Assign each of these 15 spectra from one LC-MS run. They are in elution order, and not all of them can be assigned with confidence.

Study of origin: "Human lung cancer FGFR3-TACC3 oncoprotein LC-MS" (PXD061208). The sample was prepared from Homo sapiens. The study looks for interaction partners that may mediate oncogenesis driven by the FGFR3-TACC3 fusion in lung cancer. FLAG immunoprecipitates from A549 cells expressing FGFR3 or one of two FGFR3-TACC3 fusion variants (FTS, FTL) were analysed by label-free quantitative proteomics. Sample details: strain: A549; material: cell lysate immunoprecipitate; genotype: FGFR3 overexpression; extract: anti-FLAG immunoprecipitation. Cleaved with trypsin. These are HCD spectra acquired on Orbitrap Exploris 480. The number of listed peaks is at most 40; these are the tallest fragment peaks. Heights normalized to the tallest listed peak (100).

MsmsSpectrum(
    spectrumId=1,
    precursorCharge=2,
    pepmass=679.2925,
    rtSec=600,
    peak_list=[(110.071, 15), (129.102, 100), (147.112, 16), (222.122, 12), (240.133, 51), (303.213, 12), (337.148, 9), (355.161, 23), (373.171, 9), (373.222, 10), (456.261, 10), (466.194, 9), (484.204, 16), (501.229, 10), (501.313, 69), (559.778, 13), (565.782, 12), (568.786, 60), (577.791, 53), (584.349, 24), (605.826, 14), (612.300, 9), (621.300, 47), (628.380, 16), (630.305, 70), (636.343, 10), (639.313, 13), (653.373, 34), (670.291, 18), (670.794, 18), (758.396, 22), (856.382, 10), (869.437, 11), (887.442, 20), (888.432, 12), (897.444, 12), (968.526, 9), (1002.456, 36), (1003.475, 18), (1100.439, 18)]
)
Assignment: EKDEC[+71.0371]T[+79.9663]PTRK (prob. 0.90)
Matched peaks:
ion	m/z
y1-H2O	129.102
y1	147.112
b2-H2O	240.133
y2	303.213
b3-H2O	355.161
b3	373.171
b4-H2O	484.204
y4	501.313
y9-H3PO4++	565.782
y5-H3PO4	584.349
precursor-H3PO4++	630.305
precursor-H2O++	670.291
precursor-H2O++ 13C	670.794
y6-H3PO4	758.396
y7-H3PO4	887.442
y8-H3PO4	1002.456
y8	1100.439

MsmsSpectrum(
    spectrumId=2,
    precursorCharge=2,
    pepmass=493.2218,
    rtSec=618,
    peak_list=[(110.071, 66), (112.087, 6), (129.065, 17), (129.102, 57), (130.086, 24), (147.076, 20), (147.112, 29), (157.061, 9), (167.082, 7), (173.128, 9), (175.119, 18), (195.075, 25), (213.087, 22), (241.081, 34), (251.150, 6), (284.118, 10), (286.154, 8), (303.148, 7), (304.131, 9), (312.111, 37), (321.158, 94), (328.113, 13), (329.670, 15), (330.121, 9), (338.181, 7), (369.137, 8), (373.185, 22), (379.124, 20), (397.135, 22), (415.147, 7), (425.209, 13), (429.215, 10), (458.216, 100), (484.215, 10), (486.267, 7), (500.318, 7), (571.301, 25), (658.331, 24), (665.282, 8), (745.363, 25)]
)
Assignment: EE[-18.0106]SSIHC[+71.0371]K (prob. 0.20); E[-18.0106]ESSIHC[+71.0371]K (prob. 0.20)
The fragments leave the site open.
Matched peaks under the best match:
ion	m/z
immonium H	110.071
y1-H2O	129.102
y1-NH3	130.086
y1	147.112
a2	213.087
b2	241.081
internal IH	251.150
internal HC[+71.0371]-CO	284.118
y4++	286.154
y2-H2O	303.148
y2-NH3	304.131
internal HC[+71.0371]	312.111
y2	321.158
b3	328.113
y5++	329.670
internal SIH	338.181
y6++	373.185
b4-H2O	397.135
b4	415.147
y3	458.216
precursor-H2O++	484.215
y4	571.301
y5	658.331
b6	665.282
y6	745.363

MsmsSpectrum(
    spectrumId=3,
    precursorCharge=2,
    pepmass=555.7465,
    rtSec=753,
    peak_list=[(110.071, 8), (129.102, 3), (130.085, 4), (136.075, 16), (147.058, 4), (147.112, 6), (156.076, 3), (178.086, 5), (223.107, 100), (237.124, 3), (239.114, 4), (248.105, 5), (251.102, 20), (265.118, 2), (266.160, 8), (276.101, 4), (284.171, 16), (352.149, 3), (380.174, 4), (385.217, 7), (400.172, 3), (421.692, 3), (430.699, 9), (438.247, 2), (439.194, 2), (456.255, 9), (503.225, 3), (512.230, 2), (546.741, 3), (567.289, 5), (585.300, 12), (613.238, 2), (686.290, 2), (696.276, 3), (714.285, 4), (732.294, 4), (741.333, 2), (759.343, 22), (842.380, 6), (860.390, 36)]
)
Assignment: SYTC[+71.0371]EATHK (prob. 0.90)
Matched peaks:
ion	m/z
immonium H	110.071
y1-H2O	129.102
y1-NH3	130.085
immonium Y	136.075
y1	147.112
a2	223.107
internal YT-CO	237.124
internal TH	239.114
internal TC[+71.0371]-CO	248.105
b2	251.102
internal YT	265.118
y2-H2O	266.160
internal TC[+71.0371]	276.101
y2	284.171
b3	352.149
y6++	380.174
y3	385.217
y7-H2O++	421.692
y7++	430.699
y4-H2O	438.247
internal EATH	439.194
y4	456.255
y8-H2O++	503.225
y8++	512.230
precursor-H2O++	546.741
y5-H2O	567.289
y5	585.300
y6-H2O	741.333
y6	759.343
y7-H2O	842.380
y7	860.390

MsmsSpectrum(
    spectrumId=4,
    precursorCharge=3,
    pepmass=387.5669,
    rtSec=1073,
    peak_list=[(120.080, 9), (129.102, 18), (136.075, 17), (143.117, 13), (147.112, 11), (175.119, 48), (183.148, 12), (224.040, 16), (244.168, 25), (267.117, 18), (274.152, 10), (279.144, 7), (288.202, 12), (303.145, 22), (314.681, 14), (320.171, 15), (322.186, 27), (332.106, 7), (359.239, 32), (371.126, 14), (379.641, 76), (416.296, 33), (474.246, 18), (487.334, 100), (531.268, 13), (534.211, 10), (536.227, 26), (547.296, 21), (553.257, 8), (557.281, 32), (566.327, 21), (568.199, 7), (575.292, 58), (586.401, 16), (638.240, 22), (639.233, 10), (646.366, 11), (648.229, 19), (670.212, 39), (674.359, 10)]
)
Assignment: SLRW[Dioxidation]VRAIK (prob. 0.25)
Matched peaks:
ion	m/z
y1-H2O	129.102
y1	147.112
y4++	244.168
b4-H2O++	279.144
internal RW[Dioxidation]V	474.246
y4	487.334
a4	547.296
b4-H2O	557.281
b4	575.292
y5	586.401
a5	646.366
b5	674.359

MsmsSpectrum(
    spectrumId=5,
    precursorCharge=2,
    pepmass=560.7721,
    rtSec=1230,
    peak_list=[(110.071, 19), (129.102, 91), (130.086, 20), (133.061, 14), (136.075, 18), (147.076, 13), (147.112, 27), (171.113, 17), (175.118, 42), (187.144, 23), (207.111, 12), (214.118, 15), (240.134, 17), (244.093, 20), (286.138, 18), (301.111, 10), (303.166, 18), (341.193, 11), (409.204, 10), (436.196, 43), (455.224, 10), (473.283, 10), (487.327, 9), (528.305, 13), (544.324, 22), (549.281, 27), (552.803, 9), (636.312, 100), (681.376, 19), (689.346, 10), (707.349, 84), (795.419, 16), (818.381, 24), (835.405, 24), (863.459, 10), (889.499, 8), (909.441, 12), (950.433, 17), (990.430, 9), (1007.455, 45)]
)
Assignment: LGDQASISC[+71.0371]R (prob. 0.90)
Matched peaks:
ion	m/z
b2	171.113
y1	175.118
internal DQ	244.093
b3	286.138
y7-H2O++	409.204
y3	436.196
y4	549.281
y5	636.312
y6	707.349
y7-NH3	818.381
y7	835.405
y8	950.433
y9-NH3	990.430
y9	1007.455

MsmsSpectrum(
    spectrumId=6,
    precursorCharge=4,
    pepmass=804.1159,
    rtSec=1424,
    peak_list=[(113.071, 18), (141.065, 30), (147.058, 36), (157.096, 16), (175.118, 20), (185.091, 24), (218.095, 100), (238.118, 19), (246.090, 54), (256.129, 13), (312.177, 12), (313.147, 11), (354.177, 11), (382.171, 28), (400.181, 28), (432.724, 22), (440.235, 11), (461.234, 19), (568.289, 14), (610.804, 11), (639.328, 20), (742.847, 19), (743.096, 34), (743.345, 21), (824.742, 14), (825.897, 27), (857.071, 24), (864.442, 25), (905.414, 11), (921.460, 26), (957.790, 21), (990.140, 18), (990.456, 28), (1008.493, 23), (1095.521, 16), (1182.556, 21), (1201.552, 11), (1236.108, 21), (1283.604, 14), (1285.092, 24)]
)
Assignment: C[+71.0371]APSAGSPAAAVGRES[+79.9663]PGAAATSSSGPQAQQHR (prob. 0.60); C[+71.0371]APSAGS[+79.9663]PAAAVGRESPGAAATSSSGPQAQQHR (prob. 0.10)
The fragments leave the site open.
Matched peaks under the best match:
ion	m/z
a1	147.058
internal VG	157.096
y1	175.118
internal PS	185.091
a2	218.095
internal APS-H2O	238.118
b2	246.090
internal APS	256.129
y2	312.177
internal PSAG	313.147
internal GPQA	354.177
internal PSAGS	400.181
y7++	432.724
y3	440.235
y8++	461.234
y4	568.289
y5	639.328
y31++++	742.847
y31++++ 13C	743.096
y31++++ 13C2	743.345
y17++	825.897
y26+++	857.071
y7	864.442
y8	921.460
y9	1008.493
y10	1095.521
y11	1182.556
y26-H3PO4++	1236.108
y12	1283.604
y26++	1285.092

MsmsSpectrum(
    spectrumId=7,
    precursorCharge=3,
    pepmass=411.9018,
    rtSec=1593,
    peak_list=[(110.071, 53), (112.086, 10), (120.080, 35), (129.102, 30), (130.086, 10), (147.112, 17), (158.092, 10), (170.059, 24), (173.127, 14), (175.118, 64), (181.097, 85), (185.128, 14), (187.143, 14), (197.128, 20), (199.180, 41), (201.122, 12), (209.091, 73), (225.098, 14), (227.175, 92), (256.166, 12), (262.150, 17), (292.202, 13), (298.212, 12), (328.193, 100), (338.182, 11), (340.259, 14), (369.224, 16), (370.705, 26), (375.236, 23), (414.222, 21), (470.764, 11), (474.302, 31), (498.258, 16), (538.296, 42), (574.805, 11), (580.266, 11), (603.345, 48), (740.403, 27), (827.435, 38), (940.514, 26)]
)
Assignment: LT[Dehydrated]PLSHEVISR (prob. 0.85)
Matched peaks:
ion	m/z
immonium H	110.071
immonium R-NH3	112.086
y1-NH3	158.092
y1	175.118
b2	197.128
y2	262.150
internal LSH	338.182
y6++	370.705
y3	375.236
y7++	414.222
y8++	470.764
y4	474.302
y5	603.345
y6	740.403
y7	827.435
y8	940.514

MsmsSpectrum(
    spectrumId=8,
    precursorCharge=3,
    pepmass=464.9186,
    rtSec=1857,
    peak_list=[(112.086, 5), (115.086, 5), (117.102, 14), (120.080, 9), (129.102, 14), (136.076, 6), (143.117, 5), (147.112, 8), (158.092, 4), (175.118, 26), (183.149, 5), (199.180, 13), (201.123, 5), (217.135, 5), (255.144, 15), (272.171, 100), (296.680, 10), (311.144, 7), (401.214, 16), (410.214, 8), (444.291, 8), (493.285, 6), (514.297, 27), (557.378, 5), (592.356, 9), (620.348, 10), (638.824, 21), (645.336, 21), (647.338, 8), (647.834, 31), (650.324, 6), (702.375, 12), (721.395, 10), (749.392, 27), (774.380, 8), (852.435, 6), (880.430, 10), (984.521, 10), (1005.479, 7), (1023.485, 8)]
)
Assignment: unassigned

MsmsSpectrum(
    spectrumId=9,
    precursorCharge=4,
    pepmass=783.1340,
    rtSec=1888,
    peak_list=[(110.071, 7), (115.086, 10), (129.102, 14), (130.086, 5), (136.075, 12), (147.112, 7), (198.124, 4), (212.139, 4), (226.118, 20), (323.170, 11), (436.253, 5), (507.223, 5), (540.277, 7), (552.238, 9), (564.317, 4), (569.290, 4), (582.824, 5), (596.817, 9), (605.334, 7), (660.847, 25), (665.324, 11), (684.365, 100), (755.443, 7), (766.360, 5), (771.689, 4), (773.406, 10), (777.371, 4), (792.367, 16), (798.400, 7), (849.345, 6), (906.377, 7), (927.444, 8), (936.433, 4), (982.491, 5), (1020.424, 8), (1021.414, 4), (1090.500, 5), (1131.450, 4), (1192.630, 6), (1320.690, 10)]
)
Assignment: DKVERPEAGPLQPQPPQIQNGPMNGC[+71.0371]EK picked at isotope +1 (prob. 0.90)
Matched peaks:
ion	m/z
y1-H2O	129.102
y1-NH3	130.086
y1	147.112
b2-H2O	226.118
internal PQP	323.170
internal PLQP	436.253
y4	507.223
b10++	540.277
b11++	596.817
b12++	660.847
b14++	773.406
y14++	792.367
y8	906.377
b9	982.491
y9	1020.424
y10-NH3	1131.450
b11	1192.630
b12	1320.690

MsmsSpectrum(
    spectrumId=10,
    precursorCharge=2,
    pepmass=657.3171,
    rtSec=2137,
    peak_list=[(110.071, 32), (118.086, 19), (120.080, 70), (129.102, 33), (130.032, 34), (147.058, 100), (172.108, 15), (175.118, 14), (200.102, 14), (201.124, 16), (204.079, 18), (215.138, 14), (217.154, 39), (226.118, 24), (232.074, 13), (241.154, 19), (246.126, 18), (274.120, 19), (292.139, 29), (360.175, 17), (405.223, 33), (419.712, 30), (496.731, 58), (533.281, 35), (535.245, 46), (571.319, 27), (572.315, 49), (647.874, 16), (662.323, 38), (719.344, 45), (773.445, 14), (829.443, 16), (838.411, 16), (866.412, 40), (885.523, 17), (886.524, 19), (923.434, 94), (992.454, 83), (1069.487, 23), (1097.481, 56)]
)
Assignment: PGHLQEGFGC[+71.0371]VV (prob. 0.90)
Matched peaks:
ion	m/z
immonium H	110.071
y1	118.086
immonium F	120.080
internal GC[+71.0371]-CO	204.079
y2	217.154
internal GC[+71.0371]	232.074
internal C[+71.0371]V-CO	246.126
internal C[+71.0371]V	274.120
b3	292.139
b7++	360.175
b4	405.223
b5	533.281
b6	662.323
b7	719.344
b8	866.412
b9	923.434
a10	1069.487
b10	1097.481

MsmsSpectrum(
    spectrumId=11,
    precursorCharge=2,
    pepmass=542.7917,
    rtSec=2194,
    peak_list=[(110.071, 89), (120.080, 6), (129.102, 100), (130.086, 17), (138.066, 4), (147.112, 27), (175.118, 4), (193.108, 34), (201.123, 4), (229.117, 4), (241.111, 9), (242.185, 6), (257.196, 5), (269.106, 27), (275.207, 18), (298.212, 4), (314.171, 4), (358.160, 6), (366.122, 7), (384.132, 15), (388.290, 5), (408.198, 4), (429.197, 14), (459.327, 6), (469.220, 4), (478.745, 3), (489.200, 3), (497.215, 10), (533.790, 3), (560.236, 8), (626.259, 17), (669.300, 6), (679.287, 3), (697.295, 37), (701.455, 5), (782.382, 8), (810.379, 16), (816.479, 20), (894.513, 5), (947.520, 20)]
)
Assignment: HMDIEALKK (prob. 0.99)
Matched peaks:
ion	m/z
immonium H	110.071
y1-H2O	129.102
y1-NH3	130.086
y1	147.112
internal DI-CO	201.123
internal DI	229.117
a2	241.111
internal LK	242.185
y2-H2O	257.196
b2	269.106
y2	275.207
internal IEA	314.171
internal DIE	358.160
b3-H2O	366.122
b3	384.132
y3	388.290
internal DIEA	429.197
y4	459.327
a4	469.220
internal MDIE	489.200
b4	497.215
precursor-H2O++	533.790
b5	626.259
a6	669.300
b6-H2O	679.287
b6	697.295
y6	701.455
a7	782.382
b7	810.379
y7	816.479
y8	947.520

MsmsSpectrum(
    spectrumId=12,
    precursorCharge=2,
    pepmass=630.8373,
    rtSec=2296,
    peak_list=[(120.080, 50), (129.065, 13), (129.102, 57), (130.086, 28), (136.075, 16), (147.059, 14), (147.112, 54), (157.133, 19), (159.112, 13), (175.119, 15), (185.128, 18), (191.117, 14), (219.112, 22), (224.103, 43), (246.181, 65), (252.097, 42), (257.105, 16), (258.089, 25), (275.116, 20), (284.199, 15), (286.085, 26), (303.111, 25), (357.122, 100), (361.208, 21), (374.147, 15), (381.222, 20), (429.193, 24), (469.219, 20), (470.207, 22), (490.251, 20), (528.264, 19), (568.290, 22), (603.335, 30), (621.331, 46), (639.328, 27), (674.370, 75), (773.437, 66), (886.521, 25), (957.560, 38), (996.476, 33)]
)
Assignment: QC[+71.0371]ALVALEDVK picked at isotope +1 (prob. 0.90)
Matched peaks:
ion	m/z
y1-H2O	129.102
y1-NH3	130.086
y1	147.112
internal AL-CO	157.133
internal AL	185.128
y2	246.181
a2	275.116
internal ALV	284.199
b2-NH3	286.085
b2	303.111
b3-NH3	357.122
y3	361.208
b3	374.147
b4-H2O	469.219
b4-NH3	470.207
y4	490.251
b5-H2O	568.290
y5	603.335
precursor-H2O++	621.331
b6-H2O	639.328
y6	674.370
y7	773.437
y8	886.521
y9	957.560
b9-H2O	996.476

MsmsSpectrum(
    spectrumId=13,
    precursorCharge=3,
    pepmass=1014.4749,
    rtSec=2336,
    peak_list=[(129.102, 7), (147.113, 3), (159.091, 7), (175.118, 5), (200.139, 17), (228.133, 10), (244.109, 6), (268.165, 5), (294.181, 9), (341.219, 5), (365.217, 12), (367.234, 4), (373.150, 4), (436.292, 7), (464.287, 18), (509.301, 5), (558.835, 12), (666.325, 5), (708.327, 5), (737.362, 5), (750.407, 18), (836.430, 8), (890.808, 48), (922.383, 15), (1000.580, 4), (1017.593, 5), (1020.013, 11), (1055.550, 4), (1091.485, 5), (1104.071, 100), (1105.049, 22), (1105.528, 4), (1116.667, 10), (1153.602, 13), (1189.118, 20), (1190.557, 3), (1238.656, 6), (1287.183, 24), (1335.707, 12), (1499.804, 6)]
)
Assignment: NLLSDC[+71.0371]SVVSTSLEDKQQVPSEDSMEK picked at isotope +2 (prob. 0.60)
Matched peaks:
ion	m/z
y1-H2O	129.102
y1	147.113
a2	200.139
b2	228.133
b3	341.219
y8	922.383
b11	1190.557

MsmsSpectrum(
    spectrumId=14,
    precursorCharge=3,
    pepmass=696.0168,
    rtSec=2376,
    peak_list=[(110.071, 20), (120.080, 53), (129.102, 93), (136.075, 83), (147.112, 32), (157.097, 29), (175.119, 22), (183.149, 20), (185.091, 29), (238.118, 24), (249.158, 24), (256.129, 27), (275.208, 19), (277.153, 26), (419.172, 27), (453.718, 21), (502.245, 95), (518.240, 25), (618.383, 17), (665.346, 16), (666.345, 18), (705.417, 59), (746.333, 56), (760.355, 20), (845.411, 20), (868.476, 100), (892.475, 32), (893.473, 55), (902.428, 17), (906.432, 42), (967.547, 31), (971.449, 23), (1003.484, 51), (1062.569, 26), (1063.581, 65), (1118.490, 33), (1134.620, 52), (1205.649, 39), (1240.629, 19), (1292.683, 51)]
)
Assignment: VPFC[+71.0371]PMVGSEVYSTEIKK picked at isotope +1 (prob. 0.90)
Matched peaks:
ion	m/z
immonium F	120.080
y1-H2O	129.102
immonium Y	136.075
y1	147.112
y2	275.208
internal PFC[+71.0371]	419.172
b4	518.240
y5	618.383
y6	705.417
b6	746.333
b7	845.411
y7	868.476
b8	902.428
y8	967.547
b9-H2O	971.449
b10	1118.490
y11	1240.629

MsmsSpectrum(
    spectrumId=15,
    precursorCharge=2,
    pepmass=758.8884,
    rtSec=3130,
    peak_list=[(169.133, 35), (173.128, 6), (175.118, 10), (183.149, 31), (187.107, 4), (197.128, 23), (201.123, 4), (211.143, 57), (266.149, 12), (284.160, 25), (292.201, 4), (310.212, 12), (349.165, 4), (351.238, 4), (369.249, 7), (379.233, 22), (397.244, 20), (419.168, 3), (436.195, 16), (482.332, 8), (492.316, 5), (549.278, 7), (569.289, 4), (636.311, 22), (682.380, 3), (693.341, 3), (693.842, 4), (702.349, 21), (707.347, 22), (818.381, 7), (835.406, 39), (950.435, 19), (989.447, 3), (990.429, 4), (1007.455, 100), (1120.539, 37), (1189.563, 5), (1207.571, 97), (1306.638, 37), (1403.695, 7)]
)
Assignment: LPVSLGDQASISC[+71.0371]R (prob. 0.90)
Matched peaks:
ion	m/z
internal PV-CO	169.133
internal SL-CO	173.128
y1	175.118
a2	183.149
internal VS	187.107
internal PV	197.128
internal SL	201.123
b2	211.143
internal PVS-H2O	266.149
internal PVS	284.160
b3-H2O	292.201
b3	310.212
y2	349.165
a4	369.249
b4-H2O	379.233
b4	397.244
y3-NH3	419.168
y3	436.195
b5-H2O	492.316
y4	549.278
internal PVSLGD	569.289
y5	636.311
b7	682.380
y13-H2O++	693.341
y13-NH3++	693.842
y13++	702.349
y6	707.347
y7-NH3	818.381
y7	835.406
y8	950.435
y9-H2O	989.447
y9-NH3	990.429
y9	1007.455
y10	1120.539
y11-H2O	1189.563
y11	1207.571
y12	1306.638
y13	1403.695